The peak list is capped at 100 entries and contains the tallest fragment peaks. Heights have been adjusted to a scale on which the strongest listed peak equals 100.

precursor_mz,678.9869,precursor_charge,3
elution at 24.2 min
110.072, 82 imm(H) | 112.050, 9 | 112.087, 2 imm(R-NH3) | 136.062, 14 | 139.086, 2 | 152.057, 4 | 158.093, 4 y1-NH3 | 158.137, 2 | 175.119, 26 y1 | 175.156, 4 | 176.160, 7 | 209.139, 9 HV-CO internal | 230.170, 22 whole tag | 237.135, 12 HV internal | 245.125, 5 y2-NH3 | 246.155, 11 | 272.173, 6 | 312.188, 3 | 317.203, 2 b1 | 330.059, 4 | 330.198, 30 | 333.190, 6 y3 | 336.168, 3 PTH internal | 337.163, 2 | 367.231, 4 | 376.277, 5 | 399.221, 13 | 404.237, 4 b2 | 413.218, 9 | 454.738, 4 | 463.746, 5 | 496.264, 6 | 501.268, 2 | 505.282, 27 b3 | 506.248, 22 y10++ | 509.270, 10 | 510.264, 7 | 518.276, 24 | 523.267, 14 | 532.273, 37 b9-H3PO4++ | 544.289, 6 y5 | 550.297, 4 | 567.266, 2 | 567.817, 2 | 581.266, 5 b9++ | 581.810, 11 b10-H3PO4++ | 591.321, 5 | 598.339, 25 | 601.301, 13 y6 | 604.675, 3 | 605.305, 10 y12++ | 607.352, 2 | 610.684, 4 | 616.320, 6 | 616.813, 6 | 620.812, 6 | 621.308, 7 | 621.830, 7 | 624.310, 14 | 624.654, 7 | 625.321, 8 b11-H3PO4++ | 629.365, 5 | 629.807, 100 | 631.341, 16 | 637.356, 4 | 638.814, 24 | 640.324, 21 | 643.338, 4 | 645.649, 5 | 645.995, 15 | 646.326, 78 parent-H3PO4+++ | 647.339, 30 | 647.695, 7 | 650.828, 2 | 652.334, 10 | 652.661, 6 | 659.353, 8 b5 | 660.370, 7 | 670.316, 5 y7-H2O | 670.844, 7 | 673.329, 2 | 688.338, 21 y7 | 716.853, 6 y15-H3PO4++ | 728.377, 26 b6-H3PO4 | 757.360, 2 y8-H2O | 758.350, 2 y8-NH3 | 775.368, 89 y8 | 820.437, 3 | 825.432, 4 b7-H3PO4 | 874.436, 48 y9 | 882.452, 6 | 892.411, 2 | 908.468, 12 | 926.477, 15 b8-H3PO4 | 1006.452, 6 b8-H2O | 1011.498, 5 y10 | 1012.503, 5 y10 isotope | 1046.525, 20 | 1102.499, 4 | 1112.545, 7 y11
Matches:
- [TMT6plex]-SSTPGS[Phospho]PTHVSSGPNASR - 99%
PTMs: a TMT 6/10/11-plex tag on the N-terminus and phosphorylation on S6
Elemental formula: C77[13C]4H133N25[15N]O33P
Calculated monoisotopic mass: 2033.9371 Da
Mass error: +0.9 ppm
Explained intensity: 51%
Backbone bonds with an ion: 14 of 17
Source protein: HUWE1-associated protein modifying stress responses (Hapstr1, Q14AM7)
Protein positions: 207-224
Species: Mus musculus
Order not shown by the fragments: P4-G5, P14-N15, A16-S17

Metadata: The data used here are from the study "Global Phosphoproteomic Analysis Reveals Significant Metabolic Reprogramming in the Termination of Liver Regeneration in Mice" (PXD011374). The biological source of the sample is Mus musculus. Recorded for this sample: material: liver; extract: phosphopeptides (IMAC enrichment). Protease: trypsin. The fragmentation method was HCD, and the measurements were made on Q Exactive Plus.